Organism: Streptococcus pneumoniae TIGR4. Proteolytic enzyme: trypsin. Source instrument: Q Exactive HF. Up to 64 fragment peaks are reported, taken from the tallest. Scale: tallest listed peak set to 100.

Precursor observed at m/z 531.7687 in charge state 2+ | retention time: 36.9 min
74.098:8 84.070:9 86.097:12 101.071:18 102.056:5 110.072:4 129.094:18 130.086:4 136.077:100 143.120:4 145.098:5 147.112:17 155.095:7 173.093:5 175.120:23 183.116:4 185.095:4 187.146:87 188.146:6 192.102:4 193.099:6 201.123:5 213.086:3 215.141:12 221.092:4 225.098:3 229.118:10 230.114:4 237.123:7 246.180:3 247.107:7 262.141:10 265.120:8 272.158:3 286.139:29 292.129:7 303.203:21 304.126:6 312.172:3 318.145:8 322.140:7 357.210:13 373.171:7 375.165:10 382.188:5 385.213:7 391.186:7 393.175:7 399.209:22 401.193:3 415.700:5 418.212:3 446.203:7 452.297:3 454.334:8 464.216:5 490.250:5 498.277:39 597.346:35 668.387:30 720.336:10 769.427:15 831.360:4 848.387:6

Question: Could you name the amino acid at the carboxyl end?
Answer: Lysine (K).

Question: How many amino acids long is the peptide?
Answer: The peptide is 9 residues long.

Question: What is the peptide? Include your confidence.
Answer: TLQTEVEDK [99%]

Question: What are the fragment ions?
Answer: L/I immonium (86.097); Q immonium (101.071); E immonium (102.056); y1-NH3 (130.086); y1 (147.112); a2 (187.146); b2 (215.141); y2 (262.141); y3-H2O (373.171); y3 (391.186); y7-H2O++ (415.700); y4 (490.250); y6 (720.336); y7-NH3 (831.360); y7 (848.387)

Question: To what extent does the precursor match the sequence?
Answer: Computed m/z 531.7693, giving -1.1 ppm error.

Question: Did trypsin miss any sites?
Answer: None.